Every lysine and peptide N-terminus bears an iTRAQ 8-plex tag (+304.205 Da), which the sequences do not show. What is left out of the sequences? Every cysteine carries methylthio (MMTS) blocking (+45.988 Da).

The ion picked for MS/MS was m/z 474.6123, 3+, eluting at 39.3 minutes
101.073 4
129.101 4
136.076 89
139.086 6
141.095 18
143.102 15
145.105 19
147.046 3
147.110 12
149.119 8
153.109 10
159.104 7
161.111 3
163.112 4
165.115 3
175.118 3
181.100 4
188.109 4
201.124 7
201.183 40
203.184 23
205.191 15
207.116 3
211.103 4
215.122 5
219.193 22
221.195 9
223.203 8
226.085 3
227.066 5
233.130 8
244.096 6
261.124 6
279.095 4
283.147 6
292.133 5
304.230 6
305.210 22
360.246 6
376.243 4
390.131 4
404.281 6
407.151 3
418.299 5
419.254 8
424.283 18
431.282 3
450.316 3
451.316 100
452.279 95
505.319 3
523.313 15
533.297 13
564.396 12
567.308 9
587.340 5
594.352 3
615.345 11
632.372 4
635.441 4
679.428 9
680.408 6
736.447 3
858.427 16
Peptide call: FAYDGLK
Est. probability: 98%
Modifications: only the fixed ones | Monoisotopic mass: 1420.8176 Da | Explained intensity: 47% | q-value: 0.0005 | Residues the ladder does not order: D4-G5
Fragment ions: 136.08 [imm Y] | 279.10 [internal YD] | 305.21 [cleaved tag] | 424.28 [a1] | 451.32 [y1] | 452.28 [b1] | 523.31 [b2] | 564.40 [y2] | 736.45 [y4] | 858.43 [b5]

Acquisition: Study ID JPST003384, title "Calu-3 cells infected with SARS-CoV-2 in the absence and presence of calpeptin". Sample source (organism): Homo sapiens. Experimental condition: strain: Calu-3; material: cells. Digestion protease: trypsin. Instrument: TripleTOF 5600.